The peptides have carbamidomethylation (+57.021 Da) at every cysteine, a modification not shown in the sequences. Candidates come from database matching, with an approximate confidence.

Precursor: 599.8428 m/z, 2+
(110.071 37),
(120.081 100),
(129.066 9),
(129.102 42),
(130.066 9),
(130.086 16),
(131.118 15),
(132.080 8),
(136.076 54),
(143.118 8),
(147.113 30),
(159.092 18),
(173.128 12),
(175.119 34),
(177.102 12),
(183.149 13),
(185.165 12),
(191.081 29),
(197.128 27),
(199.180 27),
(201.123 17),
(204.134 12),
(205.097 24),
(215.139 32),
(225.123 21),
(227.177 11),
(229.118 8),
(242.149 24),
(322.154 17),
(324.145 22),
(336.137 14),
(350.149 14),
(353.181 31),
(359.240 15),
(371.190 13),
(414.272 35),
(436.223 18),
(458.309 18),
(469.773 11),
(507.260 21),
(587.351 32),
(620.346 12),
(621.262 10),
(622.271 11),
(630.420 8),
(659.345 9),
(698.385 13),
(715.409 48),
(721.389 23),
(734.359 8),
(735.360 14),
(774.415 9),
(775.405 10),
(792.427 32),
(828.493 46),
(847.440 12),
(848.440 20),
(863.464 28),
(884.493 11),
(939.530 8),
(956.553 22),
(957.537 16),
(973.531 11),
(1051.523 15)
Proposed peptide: ELQLQEVALR (99%)
Bond coverage: 7 of 9
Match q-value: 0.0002
Protein's organism: Mus musculus
Measured neutral mass: 1197.671 Da
Identified fragments:
(110.071 37) none,
(120.081 100) none,
(129.066 9) none,
(129.102 42) none,
(130.066 9) none,
(130.086 16) none,
(131.118 15) none,
(132.080 8) none,
(136.076 54) none,
(143.118 8) none,
(147.113 30) none,
(159.092 18) none,
(173.128 12) none,
(175.119 34) y1,
(177.102 12) none,
(183.149 13) none,
(185.165 12) none,
(191.081 29) none,
(197.128 27) none,
(199.180 27) none,
(201.123 17) none,
(204.134 12) none,
(205.097 24) none,
(215.139 32) a2,
(225.123 21) b2-H2O,
(227.177 11) none,
(229.118 8) none,
(242.149 24) none,
(322.154 17) none,
(324.145 22) none,
(336.137 14) none,
(350.149 14) none,
(353.181 31) b3-H2O,
(359.240 15) y3,
(371.190 13) b3,
(414.272 35) none,
(436.223 18) none,
(458.309 18) y4,
(469.773 11) y8-H2O++,
(507.260 21) none,
(587.351 32) y5,
(620.346 12) none,
(621.262 10) none,
(622.271 11) none,
(630.420 8) none,
(659.345 9) none,
(698.385 13) y6-NH3,
(715.409 48) y6,
(721.389 23) none,
(734.359 8) none,
(735.360 14) none,
(774.415 9) none,
(775.405 10) none,
(792.427 32) none,
(828.493 46) y7,
(847.440 12) none,
(848.440 20) none,
(863.464 28) none,
(884.493 11) none,
(939.530 8) y8-NH3,
(956.553 22) y8,
(957.537 16) none,
(973.531 11) none,
(1051.523 15) none

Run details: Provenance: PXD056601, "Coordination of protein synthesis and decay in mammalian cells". The sample was taken from Mus musculus. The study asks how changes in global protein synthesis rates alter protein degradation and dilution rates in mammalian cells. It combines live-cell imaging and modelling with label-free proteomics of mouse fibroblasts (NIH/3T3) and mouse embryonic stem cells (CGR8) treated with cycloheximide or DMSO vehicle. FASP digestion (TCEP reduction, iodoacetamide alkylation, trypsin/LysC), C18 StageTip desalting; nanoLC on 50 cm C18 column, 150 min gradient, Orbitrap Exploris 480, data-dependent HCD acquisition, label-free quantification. The digestion used trypsin. These are HCD spectra acquired on Orbitrap Exploris 480.